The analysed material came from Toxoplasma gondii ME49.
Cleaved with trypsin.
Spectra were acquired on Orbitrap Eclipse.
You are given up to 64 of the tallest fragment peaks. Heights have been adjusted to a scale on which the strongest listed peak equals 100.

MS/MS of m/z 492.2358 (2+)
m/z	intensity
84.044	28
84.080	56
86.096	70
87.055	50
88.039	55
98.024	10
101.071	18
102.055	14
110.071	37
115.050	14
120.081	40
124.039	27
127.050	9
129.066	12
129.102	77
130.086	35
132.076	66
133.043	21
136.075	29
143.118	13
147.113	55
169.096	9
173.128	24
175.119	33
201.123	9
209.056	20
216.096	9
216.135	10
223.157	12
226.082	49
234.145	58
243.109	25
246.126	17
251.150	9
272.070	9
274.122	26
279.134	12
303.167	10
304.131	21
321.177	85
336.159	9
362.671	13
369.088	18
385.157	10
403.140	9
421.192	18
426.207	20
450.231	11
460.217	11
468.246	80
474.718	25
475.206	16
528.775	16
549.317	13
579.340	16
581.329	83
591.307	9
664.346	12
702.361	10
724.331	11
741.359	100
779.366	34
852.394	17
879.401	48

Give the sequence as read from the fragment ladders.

The precursor sits at m/z 492.2358 with charge 2+, so the neutral mass is 982.457 Da.

y series from the C-terminal end, starting value H2O + H+ (19.018):
y1 147.113: +128.095 = K
y2 234.145: +87.032 = S
y3 321.177: +87.032 = S
y4 468.246: +147.069 = F
y5 581.329: +113.083 = L/I
y6 741.359: +160.030 = C(+57.02)
Whole peptide (MH+) minus the last y ion: 242.11 = a gap consistent with N + Q

The b series is read from the N-terminus and starts from a proton (1.007):
b2 243.109: +242.102 = a gap consistent with N + Q
b3 403.140: +160.031 = C(+57.02)

Partial sequence: <242.102>C(+57.02)LFSSK. Any L could be I.

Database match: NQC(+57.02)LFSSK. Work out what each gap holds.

The gap of 242.102 is NQ, calculated 242.102.
The peptide's calculated mass is 982.454 Da.

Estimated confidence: firm
Matched peaks:
| m/z | ion |
|---|---|
| 84.044 | imm Q-NH3 |
| 84.080 | imm K-NH3 |
| 86.096 | imm L/I |
| 87.055 | a1 |
| 101.071 | imm Q |
| 120.081 | imm F |
| 129.102 | y1-H2O |
| 130.086 | y1-NH3 |
| 133.043 | imm C(cam) |
| 147.113 | y1 |
| 216.135 | y2-H2O |
| 226.082 | b2-NH3 |
| 234.145 | y2 |
| 243.109 | b2 |
| 246.126 | internal C(+57.02)L-CO |
| 274.122 | internal C(+57.02)L |
| 303.167 | y3-H2O |
| 321.177 | y3 |
| 362.671 | y6-NH3++ |
| 403.140 | b3 |
| 421.192 | internal C(+57.02)LF |
| 426.207 | y7-H2O++ |
| 450.231 | y4-H2O |
| 468.246 | y4 |
| 581.329 | y5 |
| 724.331 | y6-NH3 |
| 741.359 | y6 |
| 852.394 | y7-NH3 |